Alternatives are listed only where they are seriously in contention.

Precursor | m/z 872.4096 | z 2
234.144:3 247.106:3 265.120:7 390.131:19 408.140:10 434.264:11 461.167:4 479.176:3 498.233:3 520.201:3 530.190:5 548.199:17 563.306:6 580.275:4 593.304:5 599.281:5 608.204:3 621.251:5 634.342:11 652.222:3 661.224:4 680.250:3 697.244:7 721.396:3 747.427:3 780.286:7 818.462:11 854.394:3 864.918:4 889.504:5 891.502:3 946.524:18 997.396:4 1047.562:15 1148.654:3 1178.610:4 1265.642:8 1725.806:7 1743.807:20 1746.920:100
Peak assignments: 234.144 -> y2 +SK, 434.264 -> y4 +SI, 563.306 -> y5 +E, 634.342 -> y6 +A, 747.427 -> y7 +L, 818.462 -> y8 +A, 889.504 -> y9 +A, 946.524 -> y10 +G, 1047.562 -> y11 +T, 1178.610 -> y12 +M, 1265.642 -> y13 +S, 408.140 -> b3 +EYD, 479.176 -> b4 +A, 697.244 -> b6 +SM, 997.396 -> b10, 390.131 -> b3-H2O, 461.167 -> b4-H2O, 548.199 -> b5-H2O, 780.286 -> b7-H2O, 265.120 -> a2, 1743.807 -> precursor
Possible peptides: {"EYDASMTGAALAESISK": 0.99}
Modified residues: none
Formula: C73H118N18O29S
Error: +0.8 ppm
Cleavages seen: 12 of 16
Precursor neutral mass: 1742.805 Da
Residues whose order the peaks leave open: E1-D3, S14-I15, S16-K17

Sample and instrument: Taxonomy: Brucella abortus. Recorded for this sample: material: cell lysate; extract: Strep-tag affinity pull-down of MpcA (MagStrep XT beads). Cleavage enzyme: trypsin. The mass spectrometer was timsTOF Pro.